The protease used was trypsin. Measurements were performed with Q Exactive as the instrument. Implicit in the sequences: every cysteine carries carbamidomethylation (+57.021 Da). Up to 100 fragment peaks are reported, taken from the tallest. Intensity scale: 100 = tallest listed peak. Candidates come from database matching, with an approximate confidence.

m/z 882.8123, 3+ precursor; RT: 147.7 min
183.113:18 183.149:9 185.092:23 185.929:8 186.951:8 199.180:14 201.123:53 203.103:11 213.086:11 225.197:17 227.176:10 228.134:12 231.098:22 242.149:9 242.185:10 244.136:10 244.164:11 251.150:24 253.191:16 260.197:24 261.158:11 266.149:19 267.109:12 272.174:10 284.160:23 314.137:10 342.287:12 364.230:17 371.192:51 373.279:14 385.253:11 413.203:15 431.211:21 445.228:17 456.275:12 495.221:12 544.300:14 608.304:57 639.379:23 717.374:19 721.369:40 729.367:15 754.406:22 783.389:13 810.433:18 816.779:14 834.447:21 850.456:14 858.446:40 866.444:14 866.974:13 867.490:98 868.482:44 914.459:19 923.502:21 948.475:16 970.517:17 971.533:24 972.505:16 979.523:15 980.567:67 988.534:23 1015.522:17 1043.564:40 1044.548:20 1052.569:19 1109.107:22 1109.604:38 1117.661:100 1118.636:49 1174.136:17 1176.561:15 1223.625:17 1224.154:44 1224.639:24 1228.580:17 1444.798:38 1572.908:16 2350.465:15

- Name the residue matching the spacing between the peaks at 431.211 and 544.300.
  A difference of 113.089 is observed; it matches leucine or isoleucine (L/I), residue mass 113.084.

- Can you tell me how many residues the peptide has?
  It contains 22 residues.

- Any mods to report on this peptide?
  No reportable modification.

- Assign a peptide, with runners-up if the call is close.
  1. VTTELQEICKDVLHLLDEHLLK	0.99

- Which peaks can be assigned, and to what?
  - 183.113: b2-H2O
- 201.123: b2
- 242.185: y2-H2O
- 260.197: y2
- 284.160: b3-H2O
- 364.230: internal LHL
- 371.192: internal ELQ
- 373.279: y3
- 413.203: b4-H2O
- 431.211: b4
- 445.228: internal TTEL
- 495.221: internal LDEH
- 544.300: b5
- 639.379: y5
- 754.406: y6
- 783.389: b7-H2O
- 850.456: y7-NH3
- 858.446: y14-NH3^2
- 866.974: y14^2
- 867.490: y7
- 923.502: y15^2
- 979.523: y16-NH3^2
- 980.567: y8
- 1043.564: y17-NH3^2
- 1444.798: y12
- 1572.908: y13

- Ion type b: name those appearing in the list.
  b2, b4 and b5.

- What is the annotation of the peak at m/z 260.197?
  The ion observed at m/z 260.197 is y2. It represents the last 2 residues (LK), charge 1+.

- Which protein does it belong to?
  YWHAB_Q_Z (MEDL_691, A0A8S3PR18), residues 93 to 114.

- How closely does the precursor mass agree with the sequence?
  With a calculated m/z of 882.8106, the error comes to +2.0 ppm.